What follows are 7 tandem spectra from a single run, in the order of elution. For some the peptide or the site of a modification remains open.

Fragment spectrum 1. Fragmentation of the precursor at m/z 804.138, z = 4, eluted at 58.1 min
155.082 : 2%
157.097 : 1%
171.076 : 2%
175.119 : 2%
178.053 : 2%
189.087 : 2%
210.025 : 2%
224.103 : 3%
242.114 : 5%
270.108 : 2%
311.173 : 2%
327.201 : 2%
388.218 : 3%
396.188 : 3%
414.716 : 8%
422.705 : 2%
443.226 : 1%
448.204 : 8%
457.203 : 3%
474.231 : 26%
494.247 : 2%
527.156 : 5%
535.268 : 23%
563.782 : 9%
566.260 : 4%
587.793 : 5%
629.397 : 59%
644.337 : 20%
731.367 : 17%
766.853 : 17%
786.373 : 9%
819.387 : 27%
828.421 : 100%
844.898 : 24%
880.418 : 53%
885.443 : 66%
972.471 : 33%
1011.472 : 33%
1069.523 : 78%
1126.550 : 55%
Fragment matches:
175.119 → y1
474.231 → y4
644.337 → y6
731.367 → y7
828.421 → y8
414.716 → y8^2
885.443 → y9
443.226 → y9^2
972.471 → y10
1069.523 → y11
535.268 → y11^2
1126.550 → y12
563.782 → y12^2
155.082 → b2
242.114 → b3
396.188 → b5
566.260 → b7
766.853 → b17^2
844.898 → b19^2
880.418 → b20^2
457.203 → y4-NH3
224.103 → b3-H2O
157.097 → internal GV
171.076 → internal P[+15.9949]G
270.108 → internal GPD
327.201 → internal VVGA
Top hit: GPSGPP[+15.9949]GPDGNKGEP[+15.9949]GVVGAVGTAGPSGPSGLP[+15.9949]GER
Confidence: doubtful, 35%
Could also be: none in contention

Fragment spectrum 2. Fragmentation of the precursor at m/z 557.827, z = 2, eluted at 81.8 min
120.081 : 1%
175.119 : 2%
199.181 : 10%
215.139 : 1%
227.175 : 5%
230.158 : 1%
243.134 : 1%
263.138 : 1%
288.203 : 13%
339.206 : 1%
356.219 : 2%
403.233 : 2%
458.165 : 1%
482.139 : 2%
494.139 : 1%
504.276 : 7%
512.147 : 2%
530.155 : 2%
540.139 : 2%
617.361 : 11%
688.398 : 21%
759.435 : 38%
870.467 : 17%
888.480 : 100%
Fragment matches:
175.119 → y1
288.203 → y2
403.233 → y3
504.276 → y4
617.361 → y5
688.398 → y6
759.435 → y7
888.480 → y8
227.175 → b2
356.219 → b3
870.467 → y8-H2O
199.181 → a2
215.139 → internal LT
243.134 → internal LE
Top hit: LLEAALTDLR
Confidence: confident, 99%
Could also be: none in contention
Modifications: none
Calculated monoisotopic mass: 1113.6394 Da
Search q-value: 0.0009
Protein match: Sushi domain-containing protein 2 (SUSD2, Q9UGT4)

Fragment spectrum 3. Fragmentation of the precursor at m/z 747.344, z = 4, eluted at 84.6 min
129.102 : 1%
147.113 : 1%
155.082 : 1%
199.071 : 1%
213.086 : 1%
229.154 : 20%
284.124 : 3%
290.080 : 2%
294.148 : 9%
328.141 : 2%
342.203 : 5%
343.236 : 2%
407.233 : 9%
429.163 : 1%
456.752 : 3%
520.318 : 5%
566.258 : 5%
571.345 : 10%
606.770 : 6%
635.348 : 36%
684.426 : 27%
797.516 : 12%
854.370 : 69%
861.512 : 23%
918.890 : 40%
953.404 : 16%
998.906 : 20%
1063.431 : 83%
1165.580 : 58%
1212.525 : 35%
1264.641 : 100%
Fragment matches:
147.113 → y1
294.148 → y2
407.233 → y3
520.318 → y4
635.348 → y5
861.512 → y7
155.082 → b2
284.124 → b3
566.258 → b6
1212.525 → b13
606.770 → b13^2
854.370 → b18^2
918.890 → b19^2
998.906 → b20^2
1063.431 → b21^2
129.102 → y1-H2O
343.236 → y3-CH4SO
571.345 → y5-CH4SO
684.426 → y6-CH4SO
797.516 → y7-CH4SO
290.080 → internal EC[+57.0215]
342.203 → internal ILD
Top hit: GPEGPQGPP[+15.9949]GHQGPP[+15.9949]GP[+15.9949]DEC[+57.0215]EILDIIM[+15.9949]K
Confidence: doubtful, 15%
Could also be: GPEGPQGPP[+15.9949]GHQGP[+15.9949]P[+15.9949]GPDEC[+57.0215]EILDIIM[+15.9949]K (doubtful, 15%)

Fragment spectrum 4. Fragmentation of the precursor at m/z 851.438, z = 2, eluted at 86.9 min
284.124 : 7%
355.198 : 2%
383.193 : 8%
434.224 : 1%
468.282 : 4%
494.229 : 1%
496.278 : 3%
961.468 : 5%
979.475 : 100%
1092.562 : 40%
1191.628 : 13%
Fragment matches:
434.224 → y4
979.475 → y9
1092.562 → y10
1191.628 → y11
961.468 → y9-H2O
494.229 → b5-NH3
284.124 → internal PGE
383.193 → internal PGEV
496.278 → internal PGEVL
Top hit: LNPGEVLPTAFEASEK
Confidence: fairly confident, 90%
Could also be: none in contention
Modifications: none
Calculated monoisotopic mass: 1700.8621 Da
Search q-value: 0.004
Protein match: Tubulointerstitial nephritis antigen-like (TINAGL1, Q9GZM7)

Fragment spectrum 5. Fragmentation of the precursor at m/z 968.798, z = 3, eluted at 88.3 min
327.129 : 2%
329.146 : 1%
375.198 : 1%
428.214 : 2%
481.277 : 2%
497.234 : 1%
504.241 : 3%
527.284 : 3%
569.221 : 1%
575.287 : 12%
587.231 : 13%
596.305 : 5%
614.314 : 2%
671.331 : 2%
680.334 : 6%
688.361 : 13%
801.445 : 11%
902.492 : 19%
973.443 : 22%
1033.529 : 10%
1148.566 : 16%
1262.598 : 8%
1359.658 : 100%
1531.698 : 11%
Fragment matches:
375.198 → y3
504.241 → y4
688.361 → y6
801.445 → y7
902.492 → y8
428.214 → b5
527.284 → b6
614.314 → b7
671.331 → y6-NH3
596.305 → b7-H2O
327.129 → internal DPN
329.146 → internal AAAN[+0.9840]
587.231 → internal PESTGD
Top hit: VAAAN[+0.9840]VSVTQPESTGDPNNM[+15.9949]TLLAEEAR with an M+2 precursor
Confidence: fairly confident, 90%
Could also be: none in contention
Modifications: deamidation on N5 and oxidation on M20
Calculated monoisotopic mass: 2901.3662 Da
Protein match: Laminin subunit gamma-1 (LAMC1, P11047)

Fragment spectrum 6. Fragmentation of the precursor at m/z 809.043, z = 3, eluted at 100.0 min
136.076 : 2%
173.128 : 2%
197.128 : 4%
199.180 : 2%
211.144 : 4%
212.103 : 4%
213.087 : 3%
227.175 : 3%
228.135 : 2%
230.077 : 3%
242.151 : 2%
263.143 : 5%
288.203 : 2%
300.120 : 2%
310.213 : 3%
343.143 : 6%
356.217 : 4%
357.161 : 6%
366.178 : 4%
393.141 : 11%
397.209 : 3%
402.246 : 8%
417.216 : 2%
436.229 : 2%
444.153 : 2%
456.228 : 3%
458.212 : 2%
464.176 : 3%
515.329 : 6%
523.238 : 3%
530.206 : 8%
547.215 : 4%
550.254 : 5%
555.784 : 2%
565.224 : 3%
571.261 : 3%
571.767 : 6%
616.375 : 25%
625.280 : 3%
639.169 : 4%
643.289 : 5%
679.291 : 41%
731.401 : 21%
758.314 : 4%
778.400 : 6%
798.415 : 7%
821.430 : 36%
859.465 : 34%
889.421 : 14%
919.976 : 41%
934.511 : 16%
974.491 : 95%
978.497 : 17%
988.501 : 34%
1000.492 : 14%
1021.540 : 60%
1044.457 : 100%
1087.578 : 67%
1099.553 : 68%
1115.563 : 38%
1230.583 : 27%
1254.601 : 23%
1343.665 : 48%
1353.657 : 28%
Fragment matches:
288.203 → y2
402.246 → y3
515.329 → y4
616.375 → y5
731.401 → y6
859.465 → y7
974.491 → y8
1087.578 → y9
230.077 → b2
393.141 → b3
464.176 → b4
565.224 → b5
547.215 → b5-H2O
300.120 → internal PDS
417.216 → internal ATML
530.206 → internal PDSTE
643.289 → internal PDSTEI
136.076 → Y immonium
Top hit: NDYATMLPDSTEIDQDTINRI
Confidence: confident, 99%
Could also be: none in contention
Modifications: none
Calculated monoisotopic mass: 2424.1115 Da
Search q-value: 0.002
Protein match: Collagen alpha-2(VI) chain (COL6A2, P12110)

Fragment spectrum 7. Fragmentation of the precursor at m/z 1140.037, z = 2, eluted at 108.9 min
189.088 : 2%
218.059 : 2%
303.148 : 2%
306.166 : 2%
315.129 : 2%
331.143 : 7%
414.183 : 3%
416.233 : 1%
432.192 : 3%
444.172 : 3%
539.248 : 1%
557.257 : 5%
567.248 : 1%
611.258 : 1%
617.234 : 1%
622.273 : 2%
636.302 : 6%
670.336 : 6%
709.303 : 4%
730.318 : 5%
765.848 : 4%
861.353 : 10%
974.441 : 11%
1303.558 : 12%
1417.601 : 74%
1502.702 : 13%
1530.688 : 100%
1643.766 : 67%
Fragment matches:
306.166 → y3
636.302 → y6
315.129 → b3
444.172 → b4
557.257 → b5
670.336 → b6
1303.558 → b11
1417.601 → b12
709.303 → b12^2
1530.688 → b13
765.848 → b13^2
1643.766 → b14
539.248 → b5-H2O
1502.702 → a13
189.088 → internal TS
218.059 → internal C[+57.0215]G
331.143 → internal IC[+57.0215]G
432.192 → internal C[+57.0215]GIT
Top hit: ADQELLMYSHDNIIC[+57.0215]GITSV
Confidence: fairly confident, 90%
Could also be: none in contention
Modifications: carbamidomethylation on C15
Calculated monoisotopic mass: 2278.0610 Da
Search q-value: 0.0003
Protein match: Guanine nucleotide-binding protein G(I)/G(S)/G(T) subunit beta-2 (GNB2, P62879)

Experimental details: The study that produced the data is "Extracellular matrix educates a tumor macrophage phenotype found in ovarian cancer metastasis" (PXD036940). Organism of origin: Homo sapiens. Sample details: clinical group: ovarian cancer metastasis; extract: ECM enrichment, urea solubilization, trypsin digest. Protein digestion was performed with trypsin. Instrument for these spectra: Q Exactive.